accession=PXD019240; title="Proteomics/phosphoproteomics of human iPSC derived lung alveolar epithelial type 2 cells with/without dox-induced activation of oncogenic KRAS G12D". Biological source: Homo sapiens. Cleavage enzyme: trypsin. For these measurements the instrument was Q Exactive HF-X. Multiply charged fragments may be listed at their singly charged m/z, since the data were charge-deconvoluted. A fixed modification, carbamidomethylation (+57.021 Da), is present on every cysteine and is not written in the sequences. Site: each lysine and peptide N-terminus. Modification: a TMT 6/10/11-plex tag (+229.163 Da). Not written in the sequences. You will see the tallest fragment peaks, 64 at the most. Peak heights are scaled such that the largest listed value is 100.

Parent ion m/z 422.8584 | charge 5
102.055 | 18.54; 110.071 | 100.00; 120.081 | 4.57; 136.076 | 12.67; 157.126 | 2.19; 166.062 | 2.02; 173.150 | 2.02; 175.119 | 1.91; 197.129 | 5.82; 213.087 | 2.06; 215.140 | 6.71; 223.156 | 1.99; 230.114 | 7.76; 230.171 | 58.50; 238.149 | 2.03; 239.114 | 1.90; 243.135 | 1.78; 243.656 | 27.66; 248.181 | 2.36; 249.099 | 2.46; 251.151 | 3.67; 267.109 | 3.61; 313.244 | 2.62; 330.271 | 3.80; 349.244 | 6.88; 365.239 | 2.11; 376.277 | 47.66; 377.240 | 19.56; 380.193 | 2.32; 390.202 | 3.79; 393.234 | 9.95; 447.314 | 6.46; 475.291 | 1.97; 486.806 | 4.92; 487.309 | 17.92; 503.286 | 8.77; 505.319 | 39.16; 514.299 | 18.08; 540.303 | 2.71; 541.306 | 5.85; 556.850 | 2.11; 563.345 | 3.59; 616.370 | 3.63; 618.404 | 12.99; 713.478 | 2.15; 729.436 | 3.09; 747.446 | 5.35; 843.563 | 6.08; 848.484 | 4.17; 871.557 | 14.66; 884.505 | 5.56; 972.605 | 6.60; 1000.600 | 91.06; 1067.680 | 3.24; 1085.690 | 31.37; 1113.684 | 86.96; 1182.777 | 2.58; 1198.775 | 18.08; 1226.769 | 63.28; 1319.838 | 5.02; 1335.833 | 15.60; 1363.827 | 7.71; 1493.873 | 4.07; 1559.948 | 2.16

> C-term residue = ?
The residue is lysine (K).

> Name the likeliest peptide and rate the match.
1. FHKEIIHELEK, very high

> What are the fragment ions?
102.055 imm(E)
110.071 imm(H)
120.081 imm(F)
215.140 EI-CO internal
223.156 IH-CO internal
230.171 tag ion
239.114 HE-CO internal
243.135 EI internal
249.099 HE-H2O internal
251.151 IH internal
267.109 HE internal
349.244 a1
376.277 y1
377.240 b1
380.193 IHE internal
487.309 y2-H2O
505.319 y2
514.299 b2
618.404 y3
713.478 KEII internal
729.436 y4-H2O
747.446 y4
843.563 a3
871.557 b3
884.505 y5
972.605 a4
1000.600 b4
1085.690 a5
1113.684 b5
1198.775 a6
1226.769 b6
1335.833 a7
1363.827 b7

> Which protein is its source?
BAR/IMD domain-containing adapter protein 2-like 1 (BAIAP2L1, Q9UHR4), residues 96 to 106.